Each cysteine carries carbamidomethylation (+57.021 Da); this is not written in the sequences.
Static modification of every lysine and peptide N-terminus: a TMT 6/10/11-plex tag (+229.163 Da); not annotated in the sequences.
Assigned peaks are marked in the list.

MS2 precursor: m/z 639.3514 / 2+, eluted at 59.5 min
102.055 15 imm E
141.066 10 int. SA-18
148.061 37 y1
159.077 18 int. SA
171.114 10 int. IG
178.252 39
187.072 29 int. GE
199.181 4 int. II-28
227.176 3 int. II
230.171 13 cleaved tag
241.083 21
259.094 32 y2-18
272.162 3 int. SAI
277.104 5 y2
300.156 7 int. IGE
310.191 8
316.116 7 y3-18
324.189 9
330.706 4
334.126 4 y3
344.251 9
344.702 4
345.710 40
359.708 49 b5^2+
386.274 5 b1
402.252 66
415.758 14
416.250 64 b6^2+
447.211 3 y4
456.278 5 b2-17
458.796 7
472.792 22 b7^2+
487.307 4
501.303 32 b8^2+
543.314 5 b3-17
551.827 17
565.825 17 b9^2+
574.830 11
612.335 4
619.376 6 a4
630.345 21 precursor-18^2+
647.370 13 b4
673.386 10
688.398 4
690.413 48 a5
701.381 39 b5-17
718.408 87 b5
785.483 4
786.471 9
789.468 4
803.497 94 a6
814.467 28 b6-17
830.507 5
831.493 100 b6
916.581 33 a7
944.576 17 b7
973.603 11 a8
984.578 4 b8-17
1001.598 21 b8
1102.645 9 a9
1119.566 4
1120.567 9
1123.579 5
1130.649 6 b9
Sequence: RSSSAIIGEE
Chance of being right: 99%
Chemical formula: C50[13C]4H93N14[15N]O20; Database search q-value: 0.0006; Protein: DUF370 domain-containing protein (Dhaf_0004, B8FXW9); Residues: 76-85; Organism: Desulfitobacterium hafniense; Residues the ladder does not order: none

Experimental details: The analysed material came from Desulfitobacterium hafniense DCB-2. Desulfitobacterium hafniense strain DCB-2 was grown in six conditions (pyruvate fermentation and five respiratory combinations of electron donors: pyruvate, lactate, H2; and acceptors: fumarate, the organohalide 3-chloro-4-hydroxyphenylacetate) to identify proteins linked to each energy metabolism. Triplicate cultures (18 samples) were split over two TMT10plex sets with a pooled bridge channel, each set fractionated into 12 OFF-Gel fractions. Experimental condition: strain: DCB-2; material: cells; extract: OFF-Gel peptide fraction; fraction: 03. enzyme=trypsin. Fragmentation: HCD; instrument: Orbitrap Fusion Lumos.